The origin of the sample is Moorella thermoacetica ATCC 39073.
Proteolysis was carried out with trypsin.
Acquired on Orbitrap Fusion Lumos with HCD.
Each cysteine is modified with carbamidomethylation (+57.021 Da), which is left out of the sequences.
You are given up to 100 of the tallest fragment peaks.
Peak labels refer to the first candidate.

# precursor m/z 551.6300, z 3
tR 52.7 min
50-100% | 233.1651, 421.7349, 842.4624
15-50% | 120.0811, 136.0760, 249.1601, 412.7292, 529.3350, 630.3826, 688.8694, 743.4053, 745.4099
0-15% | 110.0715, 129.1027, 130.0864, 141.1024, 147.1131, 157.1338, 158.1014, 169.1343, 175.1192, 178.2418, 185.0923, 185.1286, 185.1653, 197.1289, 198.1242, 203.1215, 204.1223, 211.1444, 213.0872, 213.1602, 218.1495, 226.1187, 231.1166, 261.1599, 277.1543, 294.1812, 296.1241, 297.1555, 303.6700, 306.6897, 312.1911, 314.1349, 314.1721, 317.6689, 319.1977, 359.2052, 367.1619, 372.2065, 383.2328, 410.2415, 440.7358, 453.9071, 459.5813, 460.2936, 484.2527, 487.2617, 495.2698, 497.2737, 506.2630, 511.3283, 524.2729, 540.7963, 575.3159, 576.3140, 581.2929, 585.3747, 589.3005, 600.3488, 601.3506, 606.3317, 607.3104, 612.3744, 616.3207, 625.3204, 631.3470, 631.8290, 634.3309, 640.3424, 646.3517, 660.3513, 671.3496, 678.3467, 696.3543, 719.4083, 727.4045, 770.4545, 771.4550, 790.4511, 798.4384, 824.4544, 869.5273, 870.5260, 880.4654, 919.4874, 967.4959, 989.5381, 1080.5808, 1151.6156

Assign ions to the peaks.
  745.4099 y14^2
  743.4053 y7
  249.1601 a2
  136.0760 immonium Y
  688.8694 y13^2
  459.5813 y13^3
  372.2065 y7^2
  576.3140 y11^2
  495.2698 b9-H2O^2
  967.4959 y9
  297.1555 int(PQA)
  631.8290 y12-NH3^2
  880.4654 y8
  634.3309 int(PQALSH)
  646.3517 y6
  575.3159 y5
  460.2936 y4
  1151.6156 y11
  640.3424 y12^2
  175.1192 y1
  277.1543 b2
  410.2415 int(LPQA)
  1080.5808 y10
  110.0715 immonium H
  497.2737 y14^3
  540.7963 y10^2
  484.2527 y9^2
  440.7358 y8^2

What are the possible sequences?
1. YLPQALSHPADLTAR, high, 99%
Probably mixed in: ALEAPVSAAFK/2 at m/z 552.31, with y1 147.1131, b2 185.1286, y2 294.1812, b3 314.1721, y7 719.4083, y8 790.4511, y9 919.4874